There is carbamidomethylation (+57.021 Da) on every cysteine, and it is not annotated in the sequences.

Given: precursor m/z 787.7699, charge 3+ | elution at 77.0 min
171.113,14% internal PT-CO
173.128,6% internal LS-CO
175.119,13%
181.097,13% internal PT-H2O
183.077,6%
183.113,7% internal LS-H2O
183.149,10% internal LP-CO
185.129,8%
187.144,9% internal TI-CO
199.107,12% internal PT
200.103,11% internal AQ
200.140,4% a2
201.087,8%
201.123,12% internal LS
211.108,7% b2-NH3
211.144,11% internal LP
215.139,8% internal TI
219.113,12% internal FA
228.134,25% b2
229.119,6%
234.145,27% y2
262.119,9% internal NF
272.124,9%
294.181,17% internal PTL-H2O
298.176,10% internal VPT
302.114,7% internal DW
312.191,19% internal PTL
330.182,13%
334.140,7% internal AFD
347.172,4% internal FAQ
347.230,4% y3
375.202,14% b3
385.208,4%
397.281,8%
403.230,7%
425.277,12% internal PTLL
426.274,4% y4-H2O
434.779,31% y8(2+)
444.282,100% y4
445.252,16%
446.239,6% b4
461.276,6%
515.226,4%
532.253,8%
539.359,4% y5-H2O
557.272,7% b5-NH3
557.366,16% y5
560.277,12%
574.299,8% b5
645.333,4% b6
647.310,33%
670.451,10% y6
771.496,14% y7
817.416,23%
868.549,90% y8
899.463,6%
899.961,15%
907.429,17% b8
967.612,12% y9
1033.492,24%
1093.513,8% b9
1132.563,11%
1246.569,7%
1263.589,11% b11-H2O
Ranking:
* INFAQAFDWSTIVPTLLPLSK (99%)
Modifications: none
Formula: C113H173N25O30
Matched intensity: 72%
Bond coverage: 15 of 20
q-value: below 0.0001
From protein: Extracellular protein (VSAL_II0252, B6EQM9)
Residues: 198-218
Precursor neutral mass: 2360.288 Da

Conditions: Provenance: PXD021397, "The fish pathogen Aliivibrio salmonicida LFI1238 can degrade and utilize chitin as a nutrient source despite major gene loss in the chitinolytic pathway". The sample was sourced from Aliivibrio salmonicida LFI1238. Sample details: strain: LFI1238; medium: minimal medium with 1% beta-chitin as sole carbon source; time: mid-exponential phase. Proteins were digested with trypsin. The spectra come from Q Exactive, and fragmentation was by HCD.